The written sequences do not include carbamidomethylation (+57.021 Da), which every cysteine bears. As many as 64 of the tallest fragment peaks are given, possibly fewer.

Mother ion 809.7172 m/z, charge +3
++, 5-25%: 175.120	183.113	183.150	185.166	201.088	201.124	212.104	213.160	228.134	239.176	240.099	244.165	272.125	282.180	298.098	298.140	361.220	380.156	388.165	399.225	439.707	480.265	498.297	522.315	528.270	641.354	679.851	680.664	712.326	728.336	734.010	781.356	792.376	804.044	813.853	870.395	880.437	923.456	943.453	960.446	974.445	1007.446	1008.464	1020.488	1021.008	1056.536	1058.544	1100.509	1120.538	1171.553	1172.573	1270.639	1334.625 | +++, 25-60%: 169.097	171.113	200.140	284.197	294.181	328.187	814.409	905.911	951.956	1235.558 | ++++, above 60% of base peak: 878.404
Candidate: NICHGSDAVDSANREIAHWFK (confidence 99%)
Calculated monoisotopic mass: 2426.1186 Da | Mass error: +4.6 ppm | Bonds covered: 10 of 20 | Protein: Nucleoside diphosphate kinase (ndk-1, Q93576) | Protein positions: 115-135 | Neutral mass: 2426.130 Da | Residues the ladder does not order: N1-I2, S6-D10, S11-E15, F20-K21
Fragment annotation:
- 200.140: a2
- 228.134: b2
- 294.181: y2
- 388.165: b3
- 480.265: y3
- 679.851: y11 2+
- 680.664: y18 3+
- 734.010: y19 3+
- 804.044: precursor-NH3 3+
- 813.853: b15 2+
- 870.395: b16 2+
- 905.911: b17 2+
- 923.456: y16 2+
- 943.453: y17-NH3 2+
- 951.956: y17 2+
- 974.445: b18 2+
- 1020.488: y18 2+
- 1100.509: y19 2+
Looks chimeric with: AVLVDLEPGTM[Oxidation]DSVR (2+, m/z 809.41): b2 171.113, y1 175.120, b3 284.197, y3 361.220, b5 498.297, y7 781.356, y8 878.404, y9 1007.446, y10 1120.538, y11 1235.558, y12 1334.625

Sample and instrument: The study covers Caenorhabditis elegans and Homo sapiens. Digestion enzyme: trypsin. Note that the data were acquired on Q Exactive HF with HCD fragmentation.